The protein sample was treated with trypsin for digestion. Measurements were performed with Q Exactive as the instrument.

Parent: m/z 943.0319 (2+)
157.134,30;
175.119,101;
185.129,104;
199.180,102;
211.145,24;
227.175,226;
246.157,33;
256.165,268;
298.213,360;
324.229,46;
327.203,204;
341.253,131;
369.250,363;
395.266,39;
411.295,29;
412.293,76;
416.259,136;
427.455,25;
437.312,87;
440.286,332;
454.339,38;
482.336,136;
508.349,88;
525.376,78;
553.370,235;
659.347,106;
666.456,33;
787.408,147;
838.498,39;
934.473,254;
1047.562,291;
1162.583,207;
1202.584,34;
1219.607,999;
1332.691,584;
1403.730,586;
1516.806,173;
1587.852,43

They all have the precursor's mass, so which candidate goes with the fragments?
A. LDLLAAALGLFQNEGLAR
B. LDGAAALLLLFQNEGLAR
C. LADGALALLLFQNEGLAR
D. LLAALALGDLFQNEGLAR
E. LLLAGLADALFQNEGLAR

Option D: LLAALALGDLFQNEGLAR.

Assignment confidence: very strong, 99%
Matched peaks:
* 1219.607 = y11
* 1403.730 = y13
* 1332.691 = y12
* 369.250 = b4
* 298.213 = b3
* 1047.562 = y9
* 256.165 = int LAA
* 934.473 = y8
* 553.370 = b6
* 227.175 = b2
* 1162.583 = y10
* 327.203 = int AALA
* 1516.806 = y14
* 787.408 = y7
* 482.336 = b5
* 416.259 = y4
* 341.253 = a4
* 659.347 = y6
* 185.129 = int LA
* 199.180 = a2
* 175.119 = y1
* 525.376 = a6
* 1587.852 = y15
* 838.498 = b9
* 454.339 = a5
* 1202.584 = y11-NH3
* 246.157 = y2
* 666.456 = b7
* 157.134 = int LA-CO